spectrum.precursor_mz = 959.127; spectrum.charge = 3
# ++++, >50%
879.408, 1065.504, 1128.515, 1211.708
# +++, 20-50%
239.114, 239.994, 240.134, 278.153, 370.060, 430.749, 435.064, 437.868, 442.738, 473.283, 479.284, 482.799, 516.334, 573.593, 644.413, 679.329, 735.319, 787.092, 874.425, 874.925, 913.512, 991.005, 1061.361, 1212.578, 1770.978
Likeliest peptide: EKPDLNDQTSPPLNNFSVAEC[+57.0215]QLMK
Conf.: very likely
Theoretical neutral mass: 2874.3528 Da
Cleavages seen: 6 of 24
Precursor neutral mass: 2874.359 Da
Order taken from the database: E1-S10, P11-N15, S17-V18, A19-E20, C21-L23, M24-K25
Interpreted peaks:
| m/z | ion |
|---|---|
| 240.134 | b2-H2O |
| 278.153 | y2 |
| 679.329 | y5 |
| 874.425 | y15(2+) |
| 874.925 | y15(2+)+i |
| 879.408 | y7 |
| 1065.504 | y9 |
| 1128.515 | b10 |
| 1212.578 | y10 |

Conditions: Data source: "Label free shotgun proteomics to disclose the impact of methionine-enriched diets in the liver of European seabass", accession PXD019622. The material is from Dicentrarchus labrax. Experimental condition: material: liver; time: 85 days of feeding. Enzymatic digestion was performed using trypsin. Acquisition instrument: Q Exactive.